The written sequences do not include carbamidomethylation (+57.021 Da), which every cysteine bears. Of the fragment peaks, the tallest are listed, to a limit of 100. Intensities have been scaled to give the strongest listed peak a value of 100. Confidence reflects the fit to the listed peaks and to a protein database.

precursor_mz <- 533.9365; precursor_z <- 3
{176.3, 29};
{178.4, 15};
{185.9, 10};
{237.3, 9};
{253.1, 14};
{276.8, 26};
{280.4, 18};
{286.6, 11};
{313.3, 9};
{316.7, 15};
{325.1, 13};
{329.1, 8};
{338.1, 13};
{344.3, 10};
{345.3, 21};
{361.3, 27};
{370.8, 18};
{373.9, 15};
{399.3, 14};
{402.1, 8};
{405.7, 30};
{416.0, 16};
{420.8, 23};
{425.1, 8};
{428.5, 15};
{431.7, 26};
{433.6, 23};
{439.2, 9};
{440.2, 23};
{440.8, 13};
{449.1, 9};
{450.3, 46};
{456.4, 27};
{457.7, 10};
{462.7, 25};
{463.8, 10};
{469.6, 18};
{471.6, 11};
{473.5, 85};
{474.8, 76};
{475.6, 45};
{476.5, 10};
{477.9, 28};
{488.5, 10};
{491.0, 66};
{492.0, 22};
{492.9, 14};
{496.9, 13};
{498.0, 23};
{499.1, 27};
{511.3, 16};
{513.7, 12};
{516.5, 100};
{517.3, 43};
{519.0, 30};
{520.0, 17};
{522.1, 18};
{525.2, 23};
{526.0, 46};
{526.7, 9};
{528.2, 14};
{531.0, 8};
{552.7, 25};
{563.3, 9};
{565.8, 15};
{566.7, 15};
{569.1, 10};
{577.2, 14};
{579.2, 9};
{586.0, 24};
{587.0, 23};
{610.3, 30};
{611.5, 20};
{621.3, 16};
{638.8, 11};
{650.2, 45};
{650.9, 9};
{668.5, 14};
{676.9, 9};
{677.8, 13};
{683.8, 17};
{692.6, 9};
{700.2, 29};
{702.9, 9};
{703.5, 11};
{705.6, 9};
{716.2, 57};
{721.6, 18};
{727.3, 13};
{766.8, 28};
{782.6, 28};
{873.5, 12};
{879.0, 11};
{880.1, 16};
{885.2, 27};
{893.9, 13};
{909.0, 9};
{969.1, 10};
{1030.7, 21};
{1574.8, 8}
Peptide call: DMLKDLYASISESK
Assignment confidence: 99%
Modified residues: none
Elemental formula: C69H114N16O25S
Precursor error: +0.9 ppm
Matched intensity: 15%
Bonds covered: 8 of 13
Residues whose order the peaks leave open: D1-D5, S11-E12
Peaks accounted for: 450.3 y4; 563.3 y5 +I; 650.2 y6 +S; 361.3 y7++ +A; 499.1 y9++ +LY; 716.2 b6; 440.2 b7++ +Y; 519.0 b9++ +AS; 683.8 b12++ +ISE; 727.3 b13++ +S; 528.2 parent-H2O+++

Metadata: Biological source: Akkermansia muciniphila ATCC BAA-835. Cell pellets lysed in SDS/DTT buffer by sonication; 40 µg protein run on a Bis-Tris gel, each lane cut into 3 slices, in-gel trypsin digestion; nLC-MS/MS on LTQ-Orbitrap XL, MaxQuant label-free quantification. Proteins were cut into peptides with trypsin. The method of fragmentation was CID. Fragments were measured at unit resolution, so match them within 0.5 m/z.